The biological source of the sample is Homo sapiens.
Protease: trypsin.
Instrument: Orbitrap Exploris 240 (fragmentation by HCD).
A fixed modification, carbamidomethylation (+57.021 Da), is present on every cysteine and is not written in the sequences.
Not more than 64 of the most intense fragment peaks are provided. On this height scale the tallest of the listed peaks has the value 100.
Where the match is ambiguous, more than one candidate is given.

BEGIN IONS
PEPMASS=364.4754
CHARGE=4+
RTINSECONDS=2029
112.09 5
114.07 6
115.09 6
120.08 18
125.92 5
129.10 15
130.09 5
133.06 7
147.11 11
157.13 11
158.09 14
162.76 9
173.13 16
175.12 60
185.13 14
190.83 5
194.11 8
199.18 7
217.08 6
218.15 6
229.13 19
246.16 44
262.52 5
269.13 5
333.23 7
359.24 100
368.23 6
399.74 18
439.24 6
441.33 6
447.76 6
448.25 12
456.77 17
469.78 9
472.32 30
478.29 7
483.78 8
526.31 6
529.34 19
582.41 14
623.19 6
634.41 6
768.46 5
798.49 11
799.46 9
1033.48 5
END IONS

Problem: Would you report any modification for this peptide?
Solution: The answer is no.

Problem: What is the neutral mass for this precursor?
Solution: The expression (m/z − 1.00728) × 4 evaluates to 1453.872 Da.

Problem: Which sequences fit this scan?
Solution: KRIALTDNALIAR (99%)

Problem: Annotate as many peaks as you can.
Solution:
- y3, 359.24
- y1, 175.12
- y2, 246.16
- y4, 472.32
- y2-NH3, 229.13
- b7^2, 399.74
- b8^2, 456.77
- int(IA), 185.13
- b5, 582.41
- y1-NH3, 158.09
- b8-NH3^2, 448.25
- b7, 798.49
- int(IA-CO), 157.13
- b9-NH3^2, 483.78
- b6-H2O^2, 333.23
- int(TD), 217.08
- b8-H2O^2, 447.76
- imm. R-NH3, 112.09

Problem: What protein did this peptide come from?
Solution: Large ribosomal subunit protein uL30 (RPL7, P18124), residues 165 to 177.

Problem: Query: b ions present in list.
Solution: b5, b7 and b8.

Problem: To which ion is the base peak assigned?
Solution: m/z 359.24 is y3: the last 3 residues (IAR), charge 1+.

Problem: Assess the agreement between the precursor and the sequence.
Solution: Error in ppm: -0.3 (calculated m/z 364.4755).